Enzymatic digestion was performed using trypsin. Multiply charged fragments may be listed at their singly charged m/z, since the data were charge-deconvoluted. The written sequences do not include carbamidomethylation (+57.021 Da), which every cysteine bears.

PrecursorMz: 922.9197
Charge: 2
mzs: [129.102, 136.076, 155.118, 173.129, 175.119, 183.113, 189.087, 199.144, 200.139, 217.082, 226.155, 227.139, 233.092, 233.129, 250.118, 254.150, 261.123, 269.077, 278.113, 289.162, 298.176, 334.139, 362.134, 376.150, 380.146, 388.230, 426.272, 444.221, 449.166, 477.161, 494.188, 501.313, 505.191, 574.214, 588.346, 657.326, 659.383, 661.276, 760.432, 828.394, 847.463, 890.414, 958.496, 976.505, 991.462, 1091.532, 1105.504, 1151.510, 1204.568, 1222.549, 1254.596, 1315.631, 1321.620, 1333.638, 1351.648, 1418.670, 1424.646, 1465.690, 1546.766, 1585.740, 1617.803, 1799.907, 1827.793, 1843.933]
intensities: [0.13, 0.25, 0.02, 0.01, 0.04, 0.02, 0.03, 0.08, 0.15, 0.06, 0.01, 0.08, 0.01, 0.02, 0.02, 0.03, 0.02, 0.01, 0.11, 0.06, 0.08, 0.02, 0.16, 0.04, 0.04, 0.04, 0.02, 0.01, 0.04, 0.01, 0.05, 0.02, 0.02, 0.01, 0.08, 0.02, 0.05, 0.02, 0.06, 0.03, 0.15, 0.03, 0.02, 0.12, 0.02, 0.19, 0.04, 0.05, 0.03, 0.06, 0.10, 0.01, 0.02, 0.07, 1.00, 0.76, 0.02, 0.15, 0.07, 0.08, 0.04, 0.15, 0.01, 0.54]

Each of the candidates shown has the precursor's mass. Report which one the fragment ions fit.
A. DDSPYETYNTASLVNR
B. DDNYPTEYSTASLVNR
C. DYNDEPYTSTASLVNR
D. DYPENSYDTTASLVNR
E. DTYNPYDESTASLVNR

Answer: E
The matched b and y ions number 7 for A, 8 for B, 8 for C, 10 for D and 16 for E.

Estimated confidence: 99%
What each peak is: Imm-Y at 136.076, y1 at 175.119, a2 at 189.087, b2 at 217.082, int(PY-CO) at 233.129, int(YN-CO) at 250.118, int(PY) at 261.123, int(YN) at 278.113, y2 at 289.162, b3-H2O at 362.134, int(PYD) at 376.150, b3 at 380.146, y3 at 388.230, b4-NH3 at 477.161, b4 at 494.188, y4 at 501.313, int(PYDE) at 505.191, b5-NH3 at 574.214, y5 at 588.346, y6 at 659.383, y7 at 760.432, y8 at 847.463, y9-H2O at 958.496, y9 at 976.505, y10 at 1091.532, y11 at 1254.596, y12-H2O at 1333.638, y12 at 1351.648, y13 at 1465.690